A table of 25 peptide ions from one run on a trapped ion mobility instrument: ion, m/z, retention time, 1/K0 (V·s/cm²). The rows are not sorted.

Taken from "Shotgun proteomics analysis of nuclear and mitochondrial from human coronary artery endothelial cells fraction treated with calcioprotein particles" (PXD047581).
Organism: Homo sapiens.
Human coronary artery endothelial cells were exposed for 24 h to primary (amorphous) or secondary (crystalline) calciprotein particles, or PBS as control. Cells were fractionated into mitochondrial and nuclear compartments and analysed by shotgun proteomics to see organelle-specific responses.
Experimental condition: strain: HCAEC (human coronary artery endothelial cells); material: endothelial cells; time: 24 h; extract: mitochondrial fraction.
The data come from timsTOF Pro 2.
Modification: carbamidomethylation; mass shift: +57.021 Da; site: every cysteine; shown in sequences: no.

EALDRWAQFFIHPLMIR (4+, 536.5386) RT 50.5 min; 1/K0 = 0.859
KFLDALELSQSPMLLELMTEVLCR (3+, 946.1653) RT 54.4 min; 1/K0 = 1.030
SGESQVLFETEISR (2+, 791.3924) RT 30.4 min; 1/K0 = 1.025
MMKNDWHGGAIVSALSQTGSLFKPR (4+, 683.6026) RT 40.7 min; 1/K0 = 1.003
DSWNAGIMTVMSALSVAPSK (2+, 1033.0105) RT 52.6 min; 1/K0 = 1.306
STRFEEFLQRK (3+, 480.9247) RT 17.8 min; 1/K0 = 0.775
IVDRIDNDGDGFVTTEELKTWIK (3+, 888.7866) RT 41.1 min; 1/K0 = 0.998
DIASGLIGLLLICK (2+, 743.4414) RT 54.2 min; 1/K0 = 1.101
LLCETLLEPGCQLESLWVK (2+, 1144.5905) RT 51.1 min; 1/K0 = 1.276
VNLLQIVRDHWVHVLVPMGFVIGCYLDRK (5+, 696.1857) RT 52.8 min; 1/K0 = 0.961
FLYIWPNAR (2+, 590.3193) RT 39.9 min; 1/K0 = 0.932
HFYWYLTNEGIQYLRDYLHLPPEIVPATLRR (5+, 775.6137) RT 51.6 min; 1/K0 = 1.011
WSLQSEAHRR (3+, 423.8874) RT 9.4 min; 1/K0 = 0.729
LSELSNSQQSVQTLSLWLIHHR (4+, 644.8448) RT 42.6 min; 1/K0 = 0.878
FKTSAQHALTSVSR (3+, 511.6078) RT 10.4 min; 1/K0 = 0.737
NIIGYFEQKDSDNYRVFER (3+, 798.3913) RT 35.0 min; 1/K0 = 0.991
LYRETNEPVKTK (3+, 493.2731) RT 7.7 min; 1/K0 = 0.800
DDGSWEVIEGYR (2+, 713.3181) RT 34.0 min; 1/K0 = 0.945
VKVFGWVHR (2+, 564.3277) RT 17.8 min; 1/K0 = 0.891
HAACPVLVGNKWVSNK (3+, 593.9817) RT 17.3 min; 1/K0 = 0.914
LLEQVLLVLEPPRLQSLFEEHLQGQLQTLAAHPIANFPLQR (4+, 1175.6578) RT 53.1 min; 1/K0 = 1.319
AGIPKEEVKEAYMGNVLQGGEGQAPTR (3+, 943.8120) RT 26.0 min; 1/K0 = 1.014
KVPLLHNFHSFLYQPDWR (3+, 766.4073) RT 36.4 min; 1/K0 = 0.912
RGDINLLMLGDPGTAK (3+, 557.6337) RT 34.4 min; 1/K0 = 0.861
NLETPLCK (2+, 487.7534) RT 16.0 min; 1/K0 = 0.808